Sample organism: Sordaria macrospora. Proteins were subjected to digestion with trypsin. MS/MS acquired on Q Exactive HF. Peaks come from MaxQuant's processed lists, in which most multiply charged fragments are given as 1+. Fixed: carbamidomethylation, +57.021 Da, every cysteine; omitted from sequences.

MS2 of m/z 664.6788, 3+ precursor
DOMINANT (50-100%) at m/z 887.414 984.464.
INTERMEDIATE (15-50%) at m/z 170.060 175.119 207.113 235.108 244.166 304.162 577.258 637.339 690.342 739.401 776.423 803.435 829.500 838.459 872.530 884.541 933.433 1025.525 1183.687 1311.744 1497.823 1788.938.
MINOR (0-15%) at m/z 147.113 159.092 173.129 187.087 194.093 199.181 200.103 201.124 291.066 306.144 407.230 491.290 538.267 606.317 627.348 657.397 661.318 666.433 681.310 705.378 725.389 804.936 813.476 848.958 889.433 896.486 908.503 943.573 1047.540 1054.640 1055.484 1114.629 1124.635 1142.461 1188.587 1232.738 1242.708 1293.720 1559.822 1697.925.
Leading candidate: IPLADGTAVVAPPEIEDER (90%)
Elemental formula: C87H142N22O31; Monoisotopic mass: 1991.0211 Da; Backbone bonds with an ion: 7 of 18; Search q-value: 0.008; Protein: S-(Hydroxymethyl)glutathione dehydrogenase (SMACR_00118, A0A8S8ZQR7); Position in protein: 140-158; Taxon: Sordaria macrospora; Precursor neutral mass: 1991.015 Da; Residues the ladder does not order: I1-A8, V10-A11, P13-E14, I15-D17
Annotated peaks: y1 = 175.119, y2 = 304.162, y5 = 661.318, PPEIED internal = 681.310, b8 = 739.401, b9 = 838.459, y7 = 887.414, y8 = 984.464